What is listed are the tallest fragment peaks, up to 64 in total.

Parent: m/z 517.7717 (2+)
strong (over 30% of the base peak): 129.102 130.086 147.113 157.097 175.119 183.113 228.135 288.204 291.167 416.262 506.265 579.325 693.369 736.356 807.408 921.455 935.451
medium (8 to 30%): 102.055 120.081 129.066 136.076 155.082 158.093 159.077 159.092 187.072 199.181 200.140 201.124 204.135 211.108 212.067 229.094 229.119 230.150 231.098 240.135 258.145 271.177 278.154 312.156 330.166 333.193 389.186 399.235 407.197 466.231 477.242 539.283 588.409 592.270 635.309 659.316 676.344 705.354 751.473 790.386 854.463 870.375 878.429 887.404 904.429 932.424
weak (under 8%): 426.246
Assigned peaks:
y1+	175.119
y2+	288.204
y3+	416.262
y4+	579.325
y5+	693.369
y6+	807.408
y7+	921.455
b2+	228.135
y1-NH3+	158.093
y2-NH3+	271.177
y3-NH3+	399.235
y5-NH3+	676.344
y6-NH3+	790.386
y7-NH3+	904.429
b2-NH3+	211.108
a2+	200.140
Y immonium	136.076
Putative peptide: LNNNYQLR - 99%
PTMs: none
Bonds covered: 7 of 7
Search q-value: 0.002
Source protein: Alpha-2-macroglobulin family protein (HMPREF0397_0223, D5RAI8)
Residues: 1203-1210
Species: Fusobacterium nucleatum
Residues the ladder does not order: none
Probably co-isolated: VGAATEVEMK/2 at m/z 517.76, with y1+ 147.113, b2+ 157.097, y2+ 278.154, y3+ 407.197, y4+ 506.265, y5+ 635.309, y6+ 736.356, y8+ 878.429, y9+ 935.451

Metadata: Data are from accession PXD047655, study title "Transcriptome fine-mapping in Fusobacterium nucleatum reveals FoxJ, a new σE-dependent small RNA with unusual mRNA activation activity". The sample derives from Fusobacterium nucleatum subsp. nucleatum ATCC 23726. The sample: strain: ATCC 23726; material: cells; genome: NZ_CP028109.1. The enzyme used for digestion was trypsin. Spectra were recorded on Orbitrap Fusion using HCD fragmentation.